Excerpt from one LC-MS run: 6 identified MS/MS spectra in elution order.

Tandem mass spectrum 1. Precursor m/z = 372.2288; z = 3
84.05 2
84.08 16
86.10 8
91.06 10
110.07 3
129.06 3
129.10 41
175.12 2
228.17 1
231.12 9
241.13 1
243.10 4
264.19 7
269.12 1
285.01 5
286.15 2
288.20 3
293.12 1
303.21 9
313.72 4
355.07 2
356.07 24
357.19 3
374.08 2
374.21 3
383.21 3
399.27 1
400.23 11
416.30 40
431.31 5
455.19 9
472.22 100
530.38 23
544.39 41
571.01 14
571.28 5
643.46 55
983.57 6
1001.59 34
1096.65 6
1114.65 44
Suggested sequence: READVKKRI
Probability correct: 99%
Other candidates: none in contention
Modified residues: none; Precursor mass error: +2.4 ppm; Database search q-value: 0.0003
Matched peaks: 84.05 E-H2O immonium | 84.08 K-NH3 immonium | 86.10 L/I immonium | 228.17 VK internal | 264.19 y4-NH3 2+ | 269.12 b2-NH3 | 286.15 b2 | 288.20 y2 | 313.72 y5-NH3 2+ | 357.19 b3 | 399.27 y3-NH3 | 416.30 y3 | 455.19 b4-NH3 | 472.22 b4 | 544.39 y4 | 571.28 b5 | 643.46 y5 | 983.57 b8

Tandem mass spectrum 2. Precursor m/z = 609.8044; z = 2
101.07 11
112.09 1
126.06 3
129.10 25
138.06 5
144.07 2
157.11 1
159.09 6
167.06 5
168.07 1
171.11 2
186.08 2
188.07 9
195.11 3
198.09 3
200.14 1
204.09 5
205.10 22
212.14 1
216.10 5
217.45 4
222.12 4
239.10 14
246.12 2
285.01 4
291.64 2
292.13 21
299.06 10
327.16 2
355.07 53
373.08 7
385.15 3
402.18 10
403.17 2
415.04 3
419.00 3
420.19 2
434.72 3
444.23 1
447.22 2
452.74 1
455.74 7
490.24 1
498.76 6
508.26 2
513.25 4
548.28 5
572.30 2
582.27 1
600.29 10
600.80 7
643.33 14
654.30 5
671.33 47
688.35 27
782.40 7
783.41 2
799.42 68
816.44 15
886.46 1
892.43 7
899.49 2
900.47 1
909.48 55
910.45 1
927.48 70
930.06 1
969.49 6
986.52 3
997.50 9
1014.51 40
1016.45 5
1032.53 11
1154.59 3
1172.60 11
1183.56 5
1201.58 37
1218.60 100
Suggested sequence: RQNNSAKQSW
Probability correct: 99%
Other candidates: none in contention
Modified residues: none; Precursor mass error: +3.4 ppm; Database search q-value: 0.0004
Matched peaks: 101.07 Q immonium | 112.09 R-NH3 immonium | 159.09 W immonium | 198.09 QS-H2O internal | 200.14 AK internal | 205.10 y1 | 216.10 QS internal | 291.64 b5-H2O 2+ | 292.13 y2 | 327.16 b6-H2O 2+ | 402.18 y3-H2O | 420.19 y3 | 498.76 b9-H2O 2+ | 513.25 b4 | 548.28 y4 | 582.27 b5-H2O | 600.29 b5 | 600.80 prec-H2O 2+ | 643.33 a6 | 654.30 b6-NH3 | 671.33 b6 | 688.35 y6-H2O | 782.40 b7-NH3 | 799.42 b7 | 899.49 a8 | 910.45 b8-NH3 | 927.48 b8 | 1014.51 b9 | 1218.60 prec

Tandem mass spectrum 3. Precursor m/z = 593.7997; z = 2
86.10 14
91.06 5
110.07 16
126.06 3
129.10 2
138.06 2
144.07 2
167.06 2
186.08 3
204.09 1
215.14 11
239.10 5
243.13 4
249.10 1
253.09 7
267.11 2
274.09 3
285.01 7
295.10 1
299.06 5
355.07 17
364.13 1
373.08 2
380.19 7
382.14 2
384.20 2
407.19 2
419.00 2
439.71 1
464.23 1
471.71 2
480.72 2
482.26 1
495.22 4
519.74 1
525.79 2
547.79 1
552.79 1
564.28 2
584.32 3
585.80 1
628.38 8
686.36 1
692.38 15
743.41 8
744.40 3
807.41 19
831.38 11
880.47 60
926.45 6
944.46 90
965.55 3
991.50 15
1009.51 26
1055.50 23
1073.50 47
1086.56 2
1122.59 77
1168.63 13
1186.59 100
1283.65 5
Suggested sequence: IEHDKREM[Oxidation]I
Probability correct: 99%
Other candidates: none in contention
Modified residues: oxidation on M8; Precursor mass error: +3.1 ppm; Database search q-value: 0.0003
Matched peaks: 86.10 L/I immonium | 110.07 H immonium | 215.14 a2 | 243.13 b2 | 364.13 EHD-H2O internal | 380.19 b3 | 382.14 EHD internal | 495.22 b4 | 519.74 b8-NH3 2+ | 564.28 y4 | 628.38 y5-CH4SO | 692.38 y5 | 743.41 y6-CH4SO | 807.41 y6 | 880.47 y7-CH4SO | 926.45 y7-H2O | 944.46 y7 | 991.50 b8-CH4SO | 1009.51 y8-CH4SO | 1055.50 b8 | 1073.50 y8 | 1186.59 prec

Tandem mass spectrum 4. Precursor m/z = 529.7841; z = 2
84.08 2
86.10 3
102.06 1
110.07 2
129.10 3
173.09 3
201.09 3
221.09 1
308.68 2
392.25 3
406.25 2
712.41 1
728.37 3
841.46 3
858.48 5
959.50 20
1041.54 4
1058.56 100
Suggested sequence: AEIERERGV
Probability correct: 90%
Other candidates: none in contention
Modified residues: none; Precursor mass error: +1.9 ppm; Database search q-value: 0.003
Matched peaks: 86.10 L/I immonium | 102.06 E immonium | 173.09 a2 | 201.09 b2 | 308.68 y5 2+ | 728.37 b6 | 841.46 y7-NH3 | 858.48 y7 | 1058.56 prec

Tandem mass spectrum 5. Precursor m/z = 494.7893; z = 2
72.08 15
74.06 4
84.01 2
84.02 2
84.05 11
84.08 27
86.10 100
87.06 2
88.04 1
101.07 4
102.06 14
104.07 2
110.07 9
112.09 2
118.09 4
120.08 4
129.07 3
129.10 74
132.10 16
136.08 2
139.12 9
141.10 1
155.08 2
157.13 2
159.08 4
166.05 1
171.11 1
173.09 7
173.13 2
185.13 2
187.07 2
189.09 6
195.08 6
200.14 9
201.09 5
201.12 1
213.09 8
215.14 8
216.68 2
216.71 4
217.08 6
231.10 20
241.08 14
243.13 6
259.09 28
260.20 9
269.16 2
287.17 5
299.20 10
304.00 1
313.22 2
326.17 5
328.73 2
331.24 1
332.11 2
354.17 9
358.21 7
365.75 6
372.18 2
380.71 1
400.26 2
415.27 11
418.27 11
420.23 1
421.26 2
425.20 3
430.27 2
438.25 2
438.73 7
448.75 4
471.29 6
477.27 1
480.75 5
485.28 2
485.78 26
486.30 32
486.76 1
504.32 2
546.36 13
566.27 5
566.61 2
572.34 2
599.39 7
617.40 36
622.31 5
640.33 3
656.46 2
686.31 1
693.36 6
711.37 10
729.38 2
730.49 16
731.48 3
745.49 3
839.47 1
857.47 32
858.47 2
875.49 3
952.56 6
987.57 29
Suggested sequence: EEIAKSAKI
Probability correct: 99%
Other candidates: none in contention
Modified residues: none; Precursor mass error: +4.0 ppm; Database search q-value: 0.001
Matched peaks: 84.05 E-H2O immonium | 84.08 K-NH3 immonium | 86.10 L/I immonium | 102.06 a1 | 132.10 y1 | 157.13 IA-CO internal | 159.08 SA internal | 185.13 IA internal | 200.14 AK internal | 201.12 y4-NH3 2+ | 215.14 EI-CO internal | 231.10 a2 | 241.08 b2-H2O | 243.13 EI internal | 259.09 b2 | 260.20 y2 | 269.16 AKS-H2O internal | 287.17 AKS internal | 313.22 y3-H2O | 331.24 y3 | 354.17 b3-H2O | 358.21 AKSA internal | 365.75 y7 2+ | 372.18 b3 | 400.26 y4-H2O | 415.27 KSAK internal | 418.27 y4 | 420.23 b8-H2O 2+ | 421.26 y8-H2O 2+ | 425.20 b4-H2O | 430.27 y8 2+ | 485.78 prec-H2O 2+ | 546.36 y5 | 599.39 y6-H2O | 617.40 y6 | 640.33 b6-H2O | 711.37 b7-H2O | 729.38 b7 | 730.49 y7 | 839.47 b8-H2O | 857.47 b8

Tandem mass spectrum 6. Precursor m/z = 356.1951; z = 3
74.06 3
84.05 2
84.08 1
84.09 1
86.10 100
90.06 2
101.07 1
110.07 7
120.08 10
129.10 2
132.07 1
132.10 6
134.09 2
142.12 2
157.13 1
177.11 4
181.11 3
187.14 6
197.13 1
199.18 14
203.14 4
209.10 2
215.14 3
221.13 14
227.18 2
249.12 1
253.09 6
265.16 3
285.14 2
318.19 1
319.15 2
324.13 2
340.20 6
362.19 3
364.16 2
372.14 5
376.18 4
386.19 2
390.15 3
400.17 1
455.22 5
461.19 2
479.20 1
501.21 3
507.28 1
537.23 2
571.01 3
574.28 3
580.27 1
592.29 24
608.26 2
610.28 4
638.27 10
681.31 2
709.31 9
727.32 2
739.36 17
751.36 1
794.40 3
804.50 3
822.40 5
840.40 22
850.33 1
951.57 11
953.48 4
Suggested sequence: LITFHDHAL
Probability correct: 99%
Other candidates: none in contention
Modified residues: none; Precursor mass error: +2.6 ppm; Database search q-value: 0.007
Matched peaks: 74.06 T immonium | 86.10 L/I immonium | 110.07 H immonium | 120.08 F immonium | 132.10 y1 | 181.11 HA-CO internal | 187.14 IT-CO internal | 197.13 IT-H2O internal | 199.18 a2 | 203.14 y2 | 209.10 HA internal | 215.14 IT internal | 221.13 TF-CO internal | 227.18 b2 | 249.12 TF internal | 253.09 HD internal | 285.14 FH internal | 324.13 DHA internal | 340.20 y3 | 386.19 TFH internal | 390.15 HDH internal | 455.22 y4 | 461.19 HDHA internal | 501.21 TFHD internal | 537.23 FHDH internal | 574.28 y5-H2O | 592.29 y5 | 739.36 y6 | 822.40 y7-H2O | 840.40 y7 | 953.48 y8

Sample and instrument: Sample organism: Homo sapiens. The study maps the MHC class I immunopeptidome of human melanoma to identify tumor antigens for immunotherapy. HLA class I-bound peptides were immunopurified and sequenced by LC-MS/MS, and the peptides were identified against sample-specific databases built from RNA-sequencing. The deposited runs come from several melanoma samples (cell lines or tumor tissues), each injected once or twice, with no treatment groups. Tissue or cell lysis in CHAPS buffer, MHC I immunoprecipitation with W6/32 antibody beads, acid elution, C18 stage-tip peptide isolation; nanoLC-MS/MS on Orbitrap (Q Exactive HF / HF-X), positive mode, data-dependent acquisition. Conditions of this sample: extract: MHC class I immunoprecipitated peptides. Was there a digestion step? No, the peptides were measured without protease treatment.